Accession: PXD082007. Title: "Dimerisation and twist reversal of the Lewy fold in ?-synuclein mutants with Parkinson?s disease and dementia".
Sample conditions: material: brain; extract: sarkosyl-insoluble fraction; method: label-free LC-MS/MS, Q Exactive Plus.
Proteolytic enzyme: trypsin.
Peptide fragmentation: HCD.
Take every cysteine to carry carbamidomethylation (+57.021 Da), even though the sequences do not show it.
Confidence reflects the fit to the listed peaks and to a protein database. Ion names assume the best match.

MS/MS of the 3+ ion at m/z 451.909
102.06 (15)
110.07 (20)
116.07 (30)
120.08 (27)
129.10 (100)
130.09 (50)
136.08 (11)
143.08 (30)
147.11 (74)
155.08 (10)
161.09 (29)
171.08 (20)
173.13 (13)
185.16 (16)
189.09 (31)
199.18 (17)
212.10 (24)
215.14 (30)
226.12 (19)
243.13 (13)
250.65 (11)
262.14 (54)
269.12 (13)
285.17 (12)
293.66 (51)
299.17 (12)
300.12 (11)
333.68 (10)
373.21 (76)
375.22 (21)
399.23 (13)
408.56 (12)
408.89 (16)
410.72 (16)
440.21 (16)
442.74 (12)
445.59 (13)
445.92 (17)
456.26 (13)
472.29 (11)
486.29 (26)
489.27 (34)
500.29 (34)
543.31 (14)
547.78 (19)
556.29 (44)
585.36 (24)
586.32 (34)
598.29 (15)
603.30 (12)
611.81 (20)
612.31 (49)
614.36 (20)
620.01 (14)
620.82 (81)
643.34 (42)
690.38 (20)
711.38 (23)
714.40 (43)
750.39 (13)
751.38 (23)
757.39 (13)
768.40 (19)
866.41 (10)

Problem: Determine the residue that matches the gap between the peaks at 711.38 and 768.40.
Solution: A difference of 57.02 is observed; it matches glycine (G), residue mass 57.02.

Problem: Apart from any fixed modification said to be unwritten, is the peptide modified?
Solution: No, none to report.

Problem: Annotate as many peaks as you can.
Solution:
- 102.06: imm(E)
- 129.10: y1-H2O
- 130.09: y1-NH3
- 147.11: y1
- 155.08: int. GP
- 212.10: int. PN
- 215.14: a2
- 243.13: b2
- 250.65: b4++
- 262.14: y2
- 269.12: int. PNG
- 293.66: y5++
- 299.17: b5++
- 375.22: y3
- 399.23: b3
- 472.29: a4
- 489.27: y4
- 500.29: b4
- 547.78: y10-NH3++
- 556.29: y10++
- 586.32: y5
- 611.81: y11-H2O++
- 612.31: y11-NH3++
- 620.82: y11++
- 643.34: y6
- 711.38: b6
- 750.39: b7-H2O
- 751.38: b7-NH3
- 757.39: y7
- 768.40: b7

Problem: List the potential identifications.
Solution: LERTPNGPNIDK
Probability correct: 99%
Also possible: -
Apparently also in the isolation window: STEVLPEK, 2+, precursor 451.75. Ions: b2 189.09, y3 373.21, y4 486.29, y5 585.36, y6 714.40